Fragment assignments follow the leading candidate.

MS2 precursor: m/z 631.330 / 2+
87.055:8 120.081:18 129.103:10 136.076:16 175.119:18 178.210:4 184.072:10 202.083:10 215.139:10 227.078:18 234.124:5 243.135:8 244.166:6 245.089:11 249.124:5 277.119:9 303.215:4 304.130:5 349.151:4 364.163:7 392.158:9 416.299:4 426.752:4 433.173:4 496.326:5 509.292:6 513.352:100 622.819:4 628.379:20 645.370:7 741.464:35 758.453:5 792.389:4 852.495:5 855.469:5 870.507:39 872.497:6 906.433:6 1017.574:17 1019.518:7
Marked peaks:
m/z 175.119: y(1)
m/z 303.215: y(2)
m/z 416.299: y(3)
m/z 513.352: y(4)
m/z 628.379: y(5)
m/z 741.464: y(6)
m/z 870.507: y(7)
m/z 1017.574: y(8)
m/z 509.292: y(8) 2+
m/z 496.326: y(4)-NH3
m/z 852.495: y(7)-H2O
m/z 426.752: y(7)-H2O 2+
m/z 622.819: parent-NH3 2+
m/z 215.139: internal-EL-CO
m/z 243.135: internal-EL
m/z 249.124: internal-FE-CO
m/z 277.119: internal-FE
m/z 120.081: Imm-F
Best hit: (ac)-SN(deam)FELDPIKR (confidence 70%); (ac)-SNFELDPIKR via the M+1 peak (confidence 20%)

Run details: Sample from Borreliella burgdorferi. Experimental condition: run type: fraction series; strain: B31-5A4; extract: total proteome, high pH reversed-phase fractionation; fraction: fraction 14.